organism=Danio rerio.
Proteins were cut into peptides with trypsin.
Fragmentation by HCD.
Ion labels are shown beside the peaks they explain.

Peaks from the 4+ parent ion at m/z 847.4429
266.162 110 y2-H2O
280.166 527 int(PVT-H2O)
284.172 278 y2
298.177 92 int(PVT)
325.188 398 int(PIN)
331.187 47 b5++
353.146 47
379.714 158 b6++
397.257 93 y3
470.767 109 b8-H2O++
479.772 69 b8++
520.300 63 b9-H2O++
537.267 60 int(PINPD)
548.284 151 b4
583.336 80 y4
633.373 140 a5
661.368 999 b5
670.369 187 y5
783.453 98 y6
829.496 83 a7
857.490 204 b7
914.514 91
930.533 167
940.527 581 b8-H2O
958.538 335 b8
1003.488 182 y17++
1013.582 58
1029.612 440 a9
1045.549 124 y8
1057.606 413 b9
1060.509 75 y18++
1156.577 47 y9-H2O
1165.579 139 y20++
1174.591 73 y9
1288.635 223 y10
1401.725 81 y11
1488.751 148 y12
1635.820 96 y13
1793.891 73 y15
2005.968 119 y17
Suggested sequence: RDIYLPVTVPINPDGTFSINEDFLSWIHK [0.99]
Modifications: none; Mass error: +2.3 ppm; Matched intensity: 95%; Cleavages seen: 20 of 28; Taxon: Danio rerio; Precursor neutral mass: 3385.742 Da